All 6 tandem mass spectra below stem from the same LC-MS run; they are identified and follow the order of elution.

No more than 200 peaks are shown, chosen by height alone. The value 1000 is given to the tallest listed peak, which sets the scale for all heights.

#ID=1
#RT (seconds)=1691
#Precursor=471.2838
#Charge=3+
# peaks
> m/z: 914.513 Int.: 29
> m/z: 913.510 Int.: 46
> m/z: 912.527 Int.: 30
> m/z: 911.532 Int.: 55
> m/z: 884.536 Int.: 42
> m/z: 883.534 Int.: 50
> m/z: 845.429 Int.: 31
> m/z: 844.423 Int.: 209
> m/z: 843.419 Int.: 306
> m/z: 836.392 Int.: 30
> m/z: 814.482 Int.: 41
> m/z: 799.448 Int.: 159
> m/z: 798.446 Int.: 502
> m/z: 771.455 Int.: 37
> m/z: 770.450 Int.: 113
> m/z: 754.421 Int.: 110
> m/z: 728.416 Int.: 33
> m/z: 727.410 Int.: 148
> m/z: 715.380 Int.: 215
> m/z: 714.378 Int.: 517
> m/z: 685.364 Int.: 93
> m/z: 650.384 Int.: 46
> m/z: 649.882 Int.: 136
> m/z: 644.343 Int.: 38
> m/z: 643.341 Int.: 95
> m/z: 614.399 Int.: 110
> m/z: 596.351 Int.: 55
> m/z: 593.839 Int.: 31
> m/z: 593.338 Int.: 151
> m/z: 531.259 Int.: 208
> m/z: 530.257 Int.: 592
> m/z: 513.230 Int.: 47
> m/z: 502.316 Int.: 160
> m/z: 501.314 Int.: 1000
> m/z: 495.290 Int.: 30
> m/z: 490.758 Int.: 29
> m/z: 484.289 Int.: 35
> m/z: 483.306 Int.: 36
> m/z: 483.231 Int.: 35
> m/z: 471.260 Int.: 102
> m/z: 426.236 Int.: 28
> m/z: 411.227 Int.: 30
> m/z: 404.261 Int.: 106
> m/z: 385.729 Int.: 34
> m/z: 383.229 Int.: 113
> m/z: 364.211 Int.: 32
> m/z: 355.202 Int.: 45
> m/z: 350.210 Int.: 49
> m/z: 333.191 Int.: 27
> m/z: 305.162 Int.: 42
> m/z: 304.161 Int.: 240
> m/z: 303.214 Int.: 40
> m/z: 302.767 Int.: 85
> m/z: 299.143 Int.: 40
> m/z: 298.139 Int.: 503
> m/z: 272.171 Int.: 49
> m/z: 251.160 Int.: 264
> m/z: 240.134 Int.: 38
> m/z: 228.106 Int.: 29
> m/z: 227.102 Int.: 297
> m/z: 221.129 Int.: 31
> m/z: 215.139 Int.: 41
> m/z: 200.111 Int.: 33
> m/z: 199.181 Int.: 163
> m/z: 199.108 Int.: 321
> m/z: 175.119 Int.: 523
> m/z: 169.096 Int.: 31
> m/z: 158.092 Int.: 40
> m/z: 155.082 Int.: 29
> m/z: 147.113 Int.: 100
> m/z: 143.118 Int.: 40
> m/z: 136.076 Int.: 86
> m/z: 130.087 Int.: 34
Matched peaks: 158.092 = y1-NH3; 175.119 = y1; 199.108 = int PT; 199.181 = a2; 200.111 = int PT 13C; 251.160 = y4^2; 303.214 = y2; 355.202 = b6-H2O^2; 364.211 = b6^2; 383.229 = int TAIP; 404.261 = y3; 483.306 = y4-H2O; 484.289 = y4-NH3; 495.290 = b4-NH3; 501.314 = y4; 502.316 = y4 13C; 593.338 = y10^2; 593.839 = y10^2 13C; 614.399 = y5; 649.882 = y11^2; 650.384 = y11^2 13C; 727.410 = b6; 728.416 = b6 13C; 770.450 = a7; 771.455 = a7 13C; 798.446 = b7; 799.448 = b7 13C; 883.534 = a8; 884.536 = a8 13C; 911.532 = b8; 912.527 = b8 13C
Peptide call: LIERNTAIPTKR
Conf.: 0.99
Not ruled out: none close
Matched intensity: 49% | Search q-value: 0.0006

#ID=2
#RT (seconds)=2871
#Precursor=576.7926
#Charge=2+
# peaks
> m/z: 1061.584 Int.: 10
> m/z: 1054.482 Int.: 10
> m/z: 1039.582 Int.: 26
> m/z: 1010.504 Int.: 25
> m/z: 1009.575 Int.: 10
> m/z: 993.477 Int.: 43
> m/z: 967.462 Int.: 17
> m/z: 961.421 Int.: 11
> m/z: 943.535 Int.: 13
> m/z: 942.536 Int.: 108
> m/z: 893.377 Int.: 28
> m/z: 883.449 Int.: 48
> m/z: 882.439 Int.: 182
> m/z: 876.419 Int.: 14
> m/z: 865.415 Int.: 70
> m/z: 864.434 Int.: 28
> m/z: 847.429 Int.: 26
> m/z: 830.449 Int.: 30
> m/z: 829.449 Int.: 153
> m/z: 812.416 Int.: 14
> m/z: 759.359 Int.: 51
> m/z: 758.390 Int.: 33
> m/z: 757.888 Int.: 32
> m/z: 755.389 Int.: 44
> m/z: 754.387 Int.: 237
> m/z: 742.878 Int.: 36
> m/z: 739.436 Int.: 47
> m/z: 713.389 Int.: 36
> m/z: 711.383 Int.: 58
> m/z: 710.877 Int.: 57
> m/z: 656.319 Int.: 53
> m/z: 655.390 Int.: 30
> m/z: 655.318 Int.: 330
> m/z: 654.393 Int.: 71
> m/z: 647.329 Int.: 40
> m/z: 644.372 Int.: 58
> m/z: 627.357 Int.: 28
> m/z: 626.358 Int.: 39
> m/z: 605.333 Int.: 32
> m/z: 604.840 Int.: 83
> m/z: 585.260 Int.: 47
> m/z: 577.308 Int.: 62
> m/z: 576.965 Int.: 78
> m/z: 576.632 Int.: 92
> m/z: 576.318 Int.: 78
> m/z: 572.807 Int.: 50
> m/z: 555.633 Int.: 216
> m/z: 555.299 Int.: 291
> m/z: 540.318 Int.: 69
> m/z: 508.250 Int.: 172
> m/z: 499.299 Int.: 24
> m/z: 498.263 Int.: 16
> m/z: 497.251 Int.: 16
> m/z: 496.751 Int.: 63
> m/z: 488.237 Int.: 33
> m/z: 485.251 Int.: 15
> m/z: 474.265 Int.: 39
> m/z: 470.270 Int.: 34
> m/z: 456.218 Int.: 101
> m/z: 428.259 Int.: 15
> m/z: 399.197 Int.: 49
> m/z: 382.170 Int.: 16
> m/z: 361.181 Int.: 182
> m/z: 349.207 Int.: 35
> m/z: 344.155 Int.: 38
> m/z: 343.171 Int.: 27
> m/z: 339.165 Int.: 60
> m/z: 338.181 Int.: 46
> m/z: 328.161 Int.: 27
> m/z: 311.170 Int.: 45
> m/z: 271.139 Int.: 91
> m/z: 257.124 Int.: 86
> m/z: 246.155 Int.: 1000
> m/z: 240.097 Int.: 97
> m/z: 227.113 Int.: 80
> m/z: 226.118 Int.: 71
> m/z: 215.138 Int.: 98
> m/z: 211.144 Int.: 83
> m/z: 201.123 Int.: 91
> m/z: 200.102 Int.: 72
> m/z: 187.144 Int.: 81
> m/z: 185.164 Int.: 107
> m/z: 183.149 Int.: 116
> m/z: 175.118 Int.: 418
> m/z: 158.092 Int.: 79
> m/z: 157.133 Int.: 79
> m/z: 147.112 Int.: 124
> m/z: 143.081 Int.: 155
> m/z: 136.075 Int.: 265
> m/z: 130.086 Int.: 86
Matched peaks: 143.081 = b2; 158.092 = y1-NH3; 175.118 = y1; 200.102 = int AQ; 246.155 = y2; 257.124 = int QQ; 271.139 = b3; 328.161 = y5^2; 343.171 = y3-H2O; 344.155 = y3-NH3; 361.181 = y3; 382.170 = b4-NH3; 399.197 = b4; 470.270 = a5; 496.751 = y8-H2O^2; 497.251 = y8-H2O^2 13C; 498.263 = b5; 508.250 = y4; 655.318 = y5; 656.319 = y5 13C; 754.387 = y6; 755.389 = y6 13C; 864.434 = y7-H2O; 865.415 = y7-NH3; 882.439 = y7; 883.449 = y7 13C; 993.477 = y8-NH3; 1010.504 = y8
Peptide call: AAQQVFFDAR
Conf.: 0.99
Not ruled out: none close
Matched intensity: 48% | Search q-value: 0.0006

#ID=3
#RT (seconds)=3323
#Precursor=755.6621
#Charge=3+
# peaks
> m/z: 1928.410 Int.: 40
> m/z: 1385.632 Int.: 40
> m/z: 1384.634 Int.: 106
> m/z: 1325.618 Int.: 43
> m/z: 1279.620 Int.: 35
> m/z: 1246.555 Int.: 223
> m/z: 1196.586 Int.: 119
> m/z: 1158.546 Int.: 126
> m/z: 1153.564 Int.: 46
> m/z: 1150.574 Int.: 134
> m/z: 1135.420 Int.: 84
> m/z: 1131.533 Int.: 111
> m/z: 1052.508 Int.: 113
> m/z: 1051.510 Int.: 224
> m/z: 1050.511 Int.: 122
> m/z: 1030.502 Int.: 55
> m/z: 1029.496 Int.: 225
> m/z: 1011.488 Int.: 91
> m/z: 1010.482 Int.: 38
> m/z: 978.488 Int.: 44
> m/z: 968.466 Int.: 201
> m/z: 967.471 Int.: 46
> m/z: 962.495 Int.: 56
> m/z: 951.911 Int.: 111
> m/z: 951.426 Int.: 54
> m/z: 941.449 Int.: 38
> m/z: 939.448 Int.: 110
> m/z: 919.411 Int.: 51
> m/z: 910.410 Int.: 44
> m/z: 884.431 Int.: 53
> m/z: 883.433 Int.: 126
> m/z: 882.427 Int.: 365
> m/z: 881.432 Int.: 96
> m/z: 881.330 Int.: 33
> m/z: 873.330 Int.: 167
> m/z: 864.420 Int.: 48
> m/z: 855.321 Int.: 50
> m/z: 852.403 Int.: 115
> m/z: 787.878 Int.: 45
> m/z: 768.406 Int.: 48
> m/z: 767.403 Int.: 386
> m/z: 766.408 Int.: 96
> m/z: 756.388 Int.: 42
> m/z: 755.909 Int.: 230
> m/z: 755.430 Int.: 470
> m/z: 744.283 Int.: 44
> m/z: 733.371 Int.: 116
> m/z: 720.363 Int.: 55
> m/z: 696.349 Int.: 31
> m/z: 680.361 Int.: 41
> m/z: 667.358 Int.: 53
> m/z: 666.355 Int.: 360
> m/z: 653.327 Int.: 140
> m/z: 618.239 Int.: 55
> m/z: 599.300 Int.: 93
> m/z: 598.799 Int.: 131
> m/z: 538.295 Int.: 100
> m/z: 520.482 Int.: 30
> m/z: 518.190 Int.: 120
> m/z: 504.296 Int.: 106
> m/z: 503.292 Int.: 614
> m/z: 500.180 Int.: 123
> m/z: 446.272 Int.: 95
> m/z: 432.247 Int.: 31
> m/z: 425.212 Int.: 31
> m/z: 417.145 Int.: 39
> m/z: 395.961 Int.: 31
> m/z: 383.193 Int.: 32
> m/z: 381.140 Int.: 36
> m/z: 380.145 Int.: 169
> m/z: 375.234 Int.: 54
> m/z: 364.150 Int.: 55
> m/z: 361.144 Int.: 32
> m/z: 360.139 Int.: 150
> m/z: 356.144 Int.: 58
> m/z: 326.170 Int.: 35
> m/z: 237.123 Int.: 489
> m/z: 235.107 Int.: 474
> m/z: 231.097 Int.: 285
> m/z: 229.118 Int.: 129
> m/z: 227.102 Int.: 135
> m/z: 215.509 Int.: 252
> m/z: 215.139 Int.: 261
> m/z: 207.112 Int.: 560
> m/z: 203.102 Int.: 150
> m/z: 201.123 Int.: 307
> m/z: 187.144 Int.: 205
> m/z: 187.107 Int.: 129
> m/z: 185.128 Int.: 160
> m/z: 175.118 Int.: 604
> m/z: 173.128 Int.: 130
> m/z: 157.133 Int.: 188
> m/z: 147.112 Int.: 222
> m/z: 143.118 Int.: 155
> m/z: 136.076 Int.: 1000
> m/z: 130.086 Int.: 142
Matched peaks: 136.076 = Imm-Y; 173.128 = int TV-CO; 175.118 = y1; 201.123 = int TV; 207.112 = a2; 227.102 = int EP; 235.107 = b2; 356.144 = int PEE; 364.150 = b3; 375.234 = y3; 380.145 = int DTY; 417.145 = int PDGM[Oxidation]; 446.272 = y4; 503.292 = y5; 504.296 = y5 13C; 518.190 = int PDGM[Oxidation]T; 618.239 = int PEEFD; 666.355 = y6; 667.358 = y6 13C; 767.403 = y7; 768.406 = y7 13C; 864.420 = y8-H2O; 881.330 = b8; 882.427 = y8; 883.433 = y8 13C; 884.431 = y8 13C2; 1011.488 = y9-H2O; 1029.496 = y9; 1030.502 = y9 13C; 1158.546 = y10; 1384.634 = y12; 1385.632 = y12 13C
Peptide call: AYEPDGM[Oxidation]TPEEFDTYGATVR
Conf.: 0.99
Not ruled out: none close
Matched intensity: 47% | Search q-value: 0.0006

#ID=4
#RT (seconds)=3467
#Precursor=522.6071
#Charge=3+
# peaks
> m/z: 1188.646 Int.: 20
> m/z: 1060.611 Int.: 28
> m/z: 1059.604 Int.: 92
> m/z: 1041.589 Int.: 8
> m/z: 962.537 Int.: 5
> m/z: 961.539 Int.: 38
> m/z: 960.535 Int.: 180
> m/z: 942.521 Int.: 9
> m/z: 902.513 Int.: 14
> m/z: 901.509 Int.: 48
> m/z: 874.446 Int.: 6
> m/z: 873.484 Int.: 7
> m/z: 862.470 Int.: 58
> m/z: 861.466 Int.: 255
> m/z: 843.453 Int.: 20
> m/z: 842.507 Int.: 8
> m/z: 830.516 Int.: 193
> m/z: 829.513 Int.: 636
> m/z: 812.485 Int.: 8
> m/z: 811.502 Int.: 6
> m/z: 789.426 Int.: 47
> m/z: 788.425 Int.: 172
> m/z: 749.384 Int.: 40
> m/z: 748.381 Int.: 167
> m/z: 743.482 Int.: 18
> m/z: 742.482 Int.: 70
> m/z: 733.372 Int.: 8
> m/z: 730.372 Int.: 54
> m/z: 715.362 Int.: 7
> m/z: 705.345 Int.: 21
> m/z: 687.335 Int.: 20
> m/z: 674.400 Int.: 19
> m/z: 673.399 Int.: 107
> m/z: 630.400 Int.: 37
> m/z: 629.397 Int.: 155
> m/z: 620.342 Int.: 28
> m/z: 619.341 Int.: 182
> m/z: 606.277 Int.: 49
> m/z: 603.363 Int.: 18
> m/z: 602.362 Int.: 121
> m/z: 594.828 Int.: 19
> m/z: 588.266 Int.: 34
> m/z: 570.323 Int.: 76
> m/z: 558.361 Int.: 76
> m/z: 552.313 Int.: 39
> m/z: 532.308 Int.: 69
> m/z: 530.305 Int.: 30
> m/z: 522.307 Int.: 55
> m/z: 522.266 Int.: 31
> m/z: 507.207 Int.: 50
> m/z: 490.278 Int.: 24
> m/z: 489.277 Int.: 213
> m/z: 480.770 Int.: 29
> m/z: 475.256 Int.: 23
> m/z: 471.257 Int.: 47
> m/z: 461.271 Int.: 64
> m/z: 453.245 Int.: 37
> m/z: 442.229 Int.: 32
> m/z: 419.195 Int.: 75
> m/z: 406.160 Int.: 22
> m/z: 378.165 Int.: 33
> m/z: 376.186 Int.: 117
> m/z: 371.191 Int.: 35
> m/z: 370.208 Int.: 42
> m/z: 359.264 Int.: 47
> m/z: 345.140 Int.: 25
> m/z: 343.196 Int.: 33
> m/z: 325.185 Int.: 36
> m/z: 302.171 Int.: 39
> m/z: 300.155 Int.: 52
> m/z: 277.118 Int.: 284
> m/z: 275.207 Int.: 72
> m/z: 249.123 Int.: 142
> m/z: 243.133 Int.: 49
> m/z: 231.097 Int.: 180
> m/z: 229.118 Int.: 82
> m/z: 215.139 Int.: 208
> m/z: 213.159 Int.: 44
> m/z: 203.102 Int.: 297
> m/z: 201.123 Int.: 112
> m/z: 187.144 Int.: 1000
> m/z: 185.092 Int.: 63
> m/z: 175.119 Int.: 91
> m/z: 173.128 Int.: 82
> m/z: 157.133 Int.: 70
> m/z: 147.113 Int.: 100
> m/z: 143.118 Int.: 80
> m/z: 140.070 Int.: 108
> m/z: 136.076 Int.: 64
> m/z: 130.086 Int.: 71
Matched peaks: 130.086 = y1-NH3; 147.113 = y1; 203.102 = a2; 231.097 = b2; 275.207 = y2; 345.140 = int ESAG; 376.186 = int FEV; 378.165 = b3; 406.160 = int EFE; 461.271 = y4; 475.256 = int FEVV; 480.770 = y9^2; 507.207 = b4; 530.305 = y10^2; 532.308 = y5; 588.266 = b5-H2O; 594.828 = y11^2; 606.277 = b5; 619.341 = y6; 620.342 = y6 13C; 687.335 = b6-H2O; 705.345 = b6; 730.372 = y7-H2O; 748.381 = y7; 749.384 = y7 13C; 843.453 = y8-H2O; 861.466 = y8; 862.470 = y8 13C; 942.521 = y9-H2O; 960.535 = y9; 961.539 = y9 13C; 962.537 = y9 13C2; 1041.589 = y10-H2O; 1059.604 = y10; 1060.611 = y10 13C; 1188.646 = y11
Peptide call: TEFEVVLESAGEKK
Conf.: 0.99
Not ruled out: none close
Matched intensity: 33% | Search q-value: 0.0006

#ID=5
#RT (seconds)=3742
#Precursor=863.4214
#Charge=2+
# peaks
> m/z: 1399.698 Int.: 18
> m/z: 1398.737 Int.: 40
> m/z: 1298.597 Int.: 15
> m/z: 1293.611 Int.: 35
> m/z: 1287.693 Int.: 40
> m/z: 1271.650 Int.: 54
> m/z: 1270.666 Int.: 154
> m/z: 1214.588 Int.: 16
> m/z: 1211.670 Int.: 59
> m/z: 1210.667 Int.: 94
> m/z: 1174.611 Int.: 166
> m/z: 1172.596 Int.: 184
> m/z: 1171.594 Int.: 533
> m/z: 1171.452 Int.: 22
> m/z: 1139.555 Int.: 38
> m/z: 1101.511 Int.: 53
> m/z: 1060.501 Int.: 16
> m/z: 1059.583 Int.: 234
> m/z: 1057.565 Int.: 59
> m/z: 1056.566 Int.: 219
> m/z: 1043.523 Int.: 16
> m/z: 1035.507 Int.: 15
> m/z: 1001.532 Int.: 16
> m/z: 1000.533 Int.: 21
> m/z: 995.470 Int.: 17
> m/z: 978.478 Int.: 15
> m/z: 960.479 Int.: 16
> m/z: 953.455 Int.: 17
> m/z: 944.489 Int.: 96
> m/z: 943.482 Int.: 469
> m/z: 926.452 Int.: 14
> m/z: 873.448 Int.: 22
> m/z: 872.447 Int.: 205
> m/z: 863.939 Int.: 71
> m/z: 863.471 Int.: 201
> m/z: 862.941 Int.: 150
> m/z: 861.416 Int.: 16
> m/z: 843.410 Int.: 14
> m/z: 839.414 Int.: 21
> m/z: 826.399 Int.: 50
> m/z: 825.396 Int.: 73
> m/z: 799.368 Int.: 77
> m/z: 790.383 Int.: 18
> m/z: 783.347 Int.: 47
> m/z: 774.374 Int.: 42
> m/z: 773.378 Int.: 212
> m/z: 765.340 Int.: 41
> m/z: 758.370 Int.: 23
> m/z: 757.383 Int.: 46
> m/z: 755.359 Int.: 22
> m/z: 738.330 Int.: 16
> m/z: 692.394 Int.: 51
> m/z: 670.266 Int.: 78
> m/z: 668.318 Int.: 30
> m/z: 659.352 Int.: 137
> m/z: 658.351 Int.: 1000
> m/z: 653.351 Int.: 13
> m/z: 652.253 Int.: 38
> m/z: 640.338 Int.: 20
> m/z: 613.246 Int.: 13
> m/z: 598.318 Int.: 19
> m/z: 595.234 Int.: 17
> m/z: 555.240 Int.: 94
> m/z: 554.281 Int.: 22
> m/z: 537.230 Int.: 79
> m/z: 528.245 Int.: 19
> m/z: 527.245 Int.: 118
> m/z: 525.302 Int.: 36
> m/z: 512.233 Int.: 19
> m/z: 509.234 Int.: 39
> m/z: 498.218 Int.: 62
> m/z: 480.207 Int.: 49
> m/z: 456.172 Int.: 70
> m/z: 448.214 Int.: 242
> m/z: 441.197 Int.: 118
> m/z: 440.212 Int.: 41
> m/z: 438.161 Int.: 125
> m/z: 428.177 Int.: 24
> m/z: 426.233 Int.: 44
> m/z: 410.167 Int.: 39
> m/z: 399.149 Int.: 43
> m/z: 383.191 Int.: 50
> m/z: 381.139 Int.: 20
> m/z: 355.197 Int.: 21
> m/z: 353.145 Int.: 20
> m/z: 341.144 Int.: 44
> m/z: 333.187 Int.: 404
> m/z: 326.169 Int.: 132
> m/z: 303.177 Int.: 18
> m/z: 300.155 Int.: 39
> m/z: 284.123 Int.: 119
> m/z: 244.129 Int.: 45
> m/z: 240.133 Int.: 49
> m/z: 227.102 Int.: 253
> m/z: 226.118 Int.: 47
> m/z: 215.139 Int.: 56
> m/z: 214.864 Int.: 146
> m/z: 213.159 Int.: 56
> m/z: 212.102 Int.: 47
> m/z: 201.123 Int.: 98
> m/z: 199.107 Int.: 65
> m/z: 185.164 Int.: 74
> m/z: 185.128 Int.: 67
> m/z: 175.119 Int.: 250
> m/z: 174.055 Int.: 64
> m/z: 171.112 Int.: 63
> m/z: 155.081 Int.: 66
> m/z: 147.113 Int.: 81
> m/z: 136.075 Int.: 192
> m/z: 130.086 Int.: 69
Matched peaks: 130.086 = y1-NH3; 147.113 = y1; 155.081 = b2; 212.102 = b3; 284.123 = int PGE; 341.144 = b4; 399.149 = int PGED; 428.177 = a5; 438.161 = b5-H2O; 456.172 = b5; 498.218 = int PGEDV; 527.245 = a6; 528.245 = a6 13C; 537.230 = b6-H2O; 555.240 = b6; 613.246 = int PGEDVD; 652.253 = b7-H2O; 670.266 = b7; 755.359 = a8; 765.340 = b8-H2O; 783.347 = b8; 926.452 = y7-NH3; 1056.566 = y8; 1057.565 = y8 13C; 1171.594 = y9; 1172.596 = y9 13C
Peptide call: GPGEDVDLFDMKQFK
Conf.: 0.90
Not ruled out: none close
Matched intensity: 24% | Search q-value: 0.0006

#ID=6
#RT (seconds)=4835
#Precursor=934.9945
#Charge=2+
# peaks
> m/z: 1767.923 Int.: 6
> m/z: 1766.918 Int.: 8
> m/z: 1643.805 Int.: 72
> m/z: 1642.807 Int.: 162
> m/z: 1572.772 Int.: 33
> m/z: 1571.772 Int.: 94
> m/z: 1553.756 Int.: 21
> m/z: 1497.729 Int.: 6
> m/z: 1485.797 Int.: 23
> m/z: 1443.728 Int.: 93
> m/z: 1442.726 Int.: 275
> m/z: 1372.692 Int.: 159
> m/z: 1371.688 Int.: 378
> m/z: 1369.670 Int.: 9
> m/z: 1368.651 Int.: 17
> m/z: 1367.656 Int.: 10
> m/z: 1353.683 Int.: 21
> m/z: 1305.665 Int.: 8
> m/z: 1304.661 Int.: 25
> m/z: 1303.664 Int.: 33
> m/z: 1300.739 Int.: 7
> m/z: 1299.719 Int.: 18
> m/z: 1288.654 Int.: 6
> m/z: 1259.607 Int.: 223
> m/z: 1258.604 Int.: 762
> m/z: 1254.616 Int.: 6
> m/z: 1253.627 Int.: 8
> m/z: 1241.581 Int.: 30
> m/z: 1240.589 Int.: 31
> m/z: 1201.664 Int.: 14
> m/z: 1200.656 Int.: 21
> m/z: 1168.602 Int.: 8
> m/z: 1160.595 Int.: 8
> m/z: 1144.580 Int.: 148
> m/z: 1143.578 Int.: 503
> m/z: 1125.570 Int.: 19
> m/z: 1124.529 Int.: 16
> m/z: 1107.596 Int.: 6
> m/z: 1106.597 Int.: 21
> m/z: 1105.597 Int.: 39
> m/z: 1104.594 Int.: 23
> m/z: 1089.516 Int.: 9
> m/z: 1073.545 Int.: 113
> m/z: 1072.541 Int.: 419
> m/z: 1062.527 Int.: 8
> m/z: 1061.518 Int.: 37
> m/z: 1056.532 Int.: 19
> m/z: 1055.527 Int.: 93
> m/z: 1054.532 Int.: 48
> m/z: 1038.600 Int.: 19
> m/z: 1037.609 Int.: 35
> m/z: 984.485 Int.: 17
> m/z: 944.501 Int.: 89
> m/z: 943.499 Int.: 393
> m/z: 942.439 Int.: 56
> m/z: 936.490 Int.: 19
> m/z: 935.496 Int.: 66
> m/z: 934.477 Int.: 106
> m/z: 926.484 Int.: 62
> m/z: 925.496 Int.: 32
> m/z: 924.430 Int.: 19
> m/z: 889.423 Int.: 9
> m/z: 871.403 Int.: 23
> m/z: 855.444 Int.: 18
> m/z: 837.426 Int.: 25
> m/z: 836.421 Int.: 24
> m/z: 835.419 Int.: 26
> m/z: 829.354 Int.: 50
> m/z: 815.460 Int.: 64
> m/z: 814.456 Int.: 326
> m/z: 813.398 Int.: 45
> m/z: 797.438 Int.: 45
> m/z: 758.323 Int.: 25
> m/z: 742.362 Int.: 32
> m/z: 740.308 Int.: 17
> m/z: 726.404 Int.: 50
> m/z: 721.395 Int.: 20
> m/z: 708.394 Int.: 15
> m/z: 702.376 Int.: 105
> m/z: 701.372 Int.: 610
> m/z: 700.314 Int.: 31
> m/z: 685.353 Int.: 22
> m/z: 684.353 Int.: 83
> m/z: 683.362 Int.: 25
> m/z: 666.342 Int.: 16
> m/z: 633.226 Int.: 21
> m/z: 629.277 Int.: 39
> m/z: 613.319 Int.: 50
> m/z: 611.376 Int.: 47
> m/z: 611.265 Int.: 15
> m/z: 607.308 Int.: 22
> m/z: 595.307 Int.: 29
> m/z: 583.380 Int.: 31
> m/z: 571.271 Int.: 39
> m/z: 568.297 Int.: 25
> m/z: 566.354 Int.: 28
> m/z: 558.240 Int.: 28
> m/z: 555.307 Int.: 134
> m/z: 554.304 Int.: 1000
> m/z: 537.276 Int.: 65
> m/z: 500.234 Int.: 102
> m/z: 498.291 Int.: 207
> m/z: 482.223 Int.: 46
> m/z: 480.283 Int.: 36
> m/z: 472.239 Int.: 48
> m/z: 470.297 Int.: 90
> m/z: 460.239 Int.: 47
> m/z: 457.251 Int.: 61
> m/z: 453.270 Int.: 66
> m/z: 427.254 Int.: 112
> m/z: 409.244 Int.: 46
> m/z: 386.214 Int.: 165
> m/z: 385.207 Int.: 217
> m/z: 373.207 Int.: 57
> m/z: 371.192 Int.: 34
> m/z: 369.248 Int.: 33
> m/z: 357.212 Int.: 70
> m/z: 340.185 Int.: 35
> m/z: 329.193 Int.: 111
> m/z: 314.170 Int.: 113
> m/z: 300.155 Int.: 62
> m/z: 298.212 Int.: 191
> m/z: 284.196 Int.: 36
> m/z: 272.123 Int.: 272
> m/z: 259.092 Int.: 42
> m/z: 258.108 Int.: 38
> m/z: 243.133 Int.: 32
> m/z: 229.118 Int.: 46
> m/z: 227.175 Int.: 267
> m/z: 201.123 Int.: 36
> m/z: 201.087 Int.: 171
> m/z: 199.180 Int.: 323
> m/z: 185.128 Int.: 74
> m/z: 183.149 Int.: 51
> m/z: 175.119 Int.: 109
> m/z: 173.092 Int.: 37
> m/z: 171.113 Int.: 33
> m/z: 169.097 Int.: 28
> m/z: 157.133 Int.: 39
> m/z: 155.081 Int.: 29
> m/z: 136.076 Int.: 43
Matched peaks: 155.081 = int GP; 157.133 = int IA-CO; 169.097 = int PA; 173.092 = int AE-CO; 175.119 = y1; 185.128 = int IA; 199.180 = a2; 201.087 = int AE; 201.123 = int LD-CO; 227.175 = b2; 229.118 = int LD; 243.133 = int EI; 259.092 = int EE; 272.123 = int AEA; 298.212 = b3; 300.155 = int ALD; 314.170 = int IAE; 329.193 = y3; 371.192 = int ALDA; 385.207 = int IAEA; 409.244 = b4-H2O; 427.254 = b4; 457.251 = y5; 470.297 = a5; 480.283 = b5-H2O; 498.291 = b5; 537.276 = y6-NH3; 554.304 = y6; 555.307 = y6 13C; 583.380 = a6; 611.376 = b6; 701.372 = y7; 702.376 = y7 13C; 708.394 = b7-H2O; 726.404 = b7; 797.438 = b8; 813.398 = y16-NH3^2; 814.456 = y8; 815.460 = y8 13C; 925.496 = y9-H2O; 926.484 = b9; 943.499 = y9; 944.501 = y9 13C; 1054.532 = y10-H2O; 1055.527 = b10; 1056.532 = b10 13C; 1072.541 = y10; 1073.545 = y10 13C; 1125.570 = y11-H2O; 1143.578 = y11; 1144.580 = y11 13C; 1168.602 = b11; 1240.589 = y12-H2O; 1241.581 = y12-H2O 13C; 1258.604 = y12; 1259.607 = y12 13C; 1353.683 = y13-H2O; 1371.688 = y13; 1372.692 = y13 13C; 1442.726 = y14; 1443.728 = y14 13C; 1553.756 = y15-H2O; 1571.772 = y15; 1572.772 = y15 13C; 1642.807 = y16; 1643.805 = y16 13C
Peptide call: LIAEALDAEEIFPAGPGR
Conf.: 0.99
Not ruled out: none close
Matched intensity: 80% | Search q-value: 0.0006

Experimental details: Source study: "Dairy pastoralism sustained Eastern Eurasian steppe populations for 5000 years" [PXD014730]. Ancient dental calculus from individuals at archaeological sites in the Eastern Eurasian steppe was analysed by shotgun proteomics to detect dietary milk proteins. The aim was to date the onset of ruminant and horse dairying across about 5000 years. The sample: organism: Homo sapiens (ancient); material: dental calculus; extract: demineralized, SP3 protein extraction. Cleavage enzyme: trypsin. Data acquired on Q Exactive.